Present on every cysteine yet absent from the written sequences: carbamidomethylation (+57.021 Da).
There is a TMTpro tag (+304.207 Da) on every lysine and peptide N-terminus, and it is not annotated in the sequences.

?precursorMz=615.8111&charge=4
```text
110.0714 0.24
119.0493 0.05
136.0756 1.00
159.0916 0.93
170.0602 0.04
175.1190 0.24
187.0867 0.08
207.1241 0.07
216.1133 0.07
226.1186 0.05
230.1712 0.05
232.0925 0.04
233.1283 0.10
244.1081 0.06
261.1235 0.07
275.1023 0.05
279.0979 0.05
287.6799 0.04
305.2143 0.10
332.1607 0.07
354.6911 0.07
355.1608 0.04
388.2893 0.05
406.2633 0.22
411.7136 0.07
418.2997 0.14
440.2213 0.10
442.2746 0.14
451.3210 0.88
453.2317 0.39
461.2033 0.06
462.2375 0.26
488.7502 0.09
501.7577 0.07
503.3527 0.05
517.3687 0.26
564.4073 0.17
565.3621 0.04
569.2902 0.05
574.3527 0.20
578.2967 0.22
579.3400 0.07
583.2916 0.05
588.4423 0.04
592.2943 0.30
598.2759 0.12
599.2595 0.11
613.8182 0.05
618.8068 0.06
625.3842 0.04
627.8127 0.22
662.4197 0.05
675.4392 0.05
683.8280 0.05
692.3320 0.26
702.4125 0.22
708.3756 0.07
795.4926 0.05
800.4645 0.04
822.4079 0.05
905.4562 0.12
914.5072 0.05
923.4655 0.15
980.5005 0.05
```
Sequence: HHEGGTPYAEYGGWYK (firm)
Elemental formula: C102[13C]14H160N24[15N]4O31
Calculated monoisotopic mass: 2459.2155 Da
Backbone bonds with an ion: 10 of 15
Taxon: Homo sapiens
Stretches of unproven order: H2-E3, P7-Y8, W14-Y15
Fragment assignments: imm H = 110.0714 | imm Y = 136.0756 | imm W = 159.0916 | int. GW-CO = 216.1133 | int. PY-CO = 233.1283 | int. GW = 244.1081 | int. PY = 261.1235 | whole tag = 305.2143 | int. PYA = 332.1607 | b3(2+) = 354.6911 | b5(2+) = 411.7136 | b1 = 442.2746 | y1 = 451.3210 | b6-H2O(2+) = 453.2317 | int. PYAE = 461.2033 | b6(2+) = 462.2375 | b7-H2O(2+) = 501.7577 | b8-H2O(2+) = 583.2916 | b8(2+) = 592.2943 | b9-H2O(2+) = 618.8068 | b9(2+) = 627.8127 | b10(2+) = 692.3320 | b3 = 708.3756 | y3 = 800.4645 | b6-H2O = 905.4562 | y5 = 914.5072 | b6 = 923.4655

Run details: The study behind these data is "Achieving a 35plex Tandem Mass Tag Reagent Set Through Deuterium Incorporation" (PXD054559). In terms of species, the sample is from Homo sapiens. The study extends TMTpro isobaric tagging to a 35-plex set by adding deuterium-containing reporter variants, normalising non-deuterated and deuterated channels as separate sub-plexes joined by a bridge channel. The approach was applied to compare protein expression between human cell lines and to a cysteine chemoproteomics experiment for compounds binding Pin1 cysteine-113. Conditions of this sample: material: cells. Enzyme: trypsin. Ion dissociation was performed by HCD.